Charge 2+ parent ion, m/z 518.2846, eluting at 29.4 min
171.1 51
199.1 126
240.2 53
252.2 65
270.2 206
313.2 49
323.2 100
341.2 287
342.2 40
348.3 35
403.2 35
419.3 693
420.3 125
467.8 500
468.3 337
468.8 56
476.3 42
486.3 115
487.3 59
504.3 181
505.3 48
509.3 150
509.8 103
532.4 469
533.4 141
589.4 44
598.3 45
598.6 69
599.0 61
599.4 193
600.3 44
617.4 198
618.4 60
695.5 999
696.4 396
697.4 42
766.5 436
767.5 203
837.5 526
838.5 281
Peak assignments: y3 +PFR = 419.3, y4 +L = 532.4, y5 +Y = 695.5, y5^2 = 348.3, y6 +A = 766.5, y7 +A = 837.5, y8^2 +P = 467.8, b2 +TP = 199.1, b3 +A = 270.2, b4 +A = 341.2, b5 +Y = 504.3, b6 +L = 617.4, b3-H2O = 252.2, b4-H2O = 323.2, b5-H2O = 486.3, b6-H2O = 599.4, a2 = 171.1, a4 = 313.2, a5 = 476.3, a6 = 589.4, precursor-H2O^2 = 509.3, y3 iso1 = 420.3, b5 iso1 = 505.3, y4 iso1 = 533.4, b6-H2O iso1 = 600.3, b6 iso1 = 618.4, y5 iso1 = 696.4, y6 iso1 = 767.5, y7 iso1 = 838.5
Interpretation: TPAAYLPFR [99%]
PTMs: none | Elemental formula: C50H74N12O12 | Precursor mass error: -0.3 ppm | Explained intensity: 88% | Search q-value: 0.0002 | Protein: Extracellular solute-binding protein, family 3 (Blon_0760, B7GPY4) | Residues: 224-232 | Organism: Bifidobacterium longum | Order taken from the database: P7-R9

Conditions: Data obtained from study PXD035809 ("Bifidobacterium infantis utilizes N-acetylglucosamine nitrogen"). Organisms in this study: Bifidobacterium longum subsp. infantis and Bifidobacterium longum subsp. infantis ATCC 15697 = JCM 1222 = DSM 20088. Conditions of this sample: strain: ATCC 15697 (UMA 272); material: cells; medium: modified MRS with L-cysteine 0.03% only; time: mid-exponential phase. The proteins underwent trypsin digestion. Acquisition instrument: Orbitrap Fusion. MS2 resolution: low (0.5 m/z tolerance).